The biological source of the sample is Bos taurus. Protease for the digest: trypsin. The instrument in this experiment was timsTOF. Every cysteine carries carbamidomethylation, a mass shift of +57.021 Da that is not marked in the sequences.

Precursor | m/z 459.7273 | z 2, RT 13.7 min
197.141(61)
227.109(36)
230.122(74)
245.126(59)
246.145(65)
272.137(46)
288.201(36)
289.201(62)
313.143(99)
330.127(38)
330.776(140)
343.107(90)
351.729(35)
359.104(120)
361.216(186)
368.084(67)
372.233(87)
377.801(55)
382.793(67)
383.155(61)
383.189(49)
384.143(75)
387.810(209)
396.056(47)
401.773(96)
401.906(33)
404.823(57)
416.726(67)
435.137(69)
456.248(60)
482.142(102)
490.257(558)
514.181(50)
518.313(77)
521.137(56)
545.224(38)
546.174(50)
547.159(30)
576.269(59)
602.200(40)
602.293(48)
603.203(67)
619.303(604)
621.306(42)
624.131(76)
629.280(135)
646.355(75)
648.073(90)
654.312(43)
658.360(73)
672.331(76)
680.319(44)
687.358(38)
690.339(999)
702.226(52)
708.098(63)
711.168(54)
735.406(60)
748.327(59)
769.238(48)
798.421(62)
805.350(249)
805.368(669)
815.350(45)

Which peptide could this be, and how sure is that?
LDAEEVSR, probability 0.99

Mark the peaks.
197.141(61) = n/a
227.109(36) = n/a
230.122(74) = n/a
245.126(59) = y2-NH3
246.145(65) = n/a
272.137(46) = n/a
288.201(36) = n/a
289.201(62) = n/a
313.143(99) = n/a
330.127(38) = int. AEE
330.776(140) = n/a
343.107(90) = n/a
351.729(35) = n/a
359.104(120) = n/a
361.216(186) = y3
368.084(67) = n/a
372.233(87) = n/a
377.801(55) = n/a
382.793(67) = n/a
383.155(61) = n/a
383.189(49) = n/a
384.143(75) = n/a
387.810(209) = n/a
396.056(47) = n/a
401.773(96) = n/a
401.906(33) = n/a
404.823(57) = n/a
416.726(67) = n/a
435.137(69) = n/a
456.248(60) = n/a
482.142(102) = n/a
490.257(558) = y4
514.181(50) = n/a
518.313(77) = n/a
521.137(56) = n/a
545.224(38) = n/a
546.174(50) = n/a
547.159(30) = n/a
576.269(59) = n/a
602.200(40) = n/a
602.293(48) = n/a
603.203(67) = n/a
619.303(604) = y5
621.306(42) = n/a
624.131(76) = n/a
629.280(135) = n/a
646.355(75) = n/a
648.073(90) = n/a
654.312(43) = n/a
658.360(73) = n/a
672.331(76) = y6-H2O
680.319(44) = n/a
687.358(38) = n/a
690.339(999) = y6
702.226(52) = n/a
708.098(63) = n/a
711.168(54) = n/a
735.406(60) = n/a
748.327(59) = n/a
769.238(48) = n/a
798.421(62) = n/a
805.350(249) = n/a
805.368(669) = y7
815.350(45) = n/a

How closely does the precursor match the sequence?
theoretical_mz=459.7300; error=-5.8 ppm.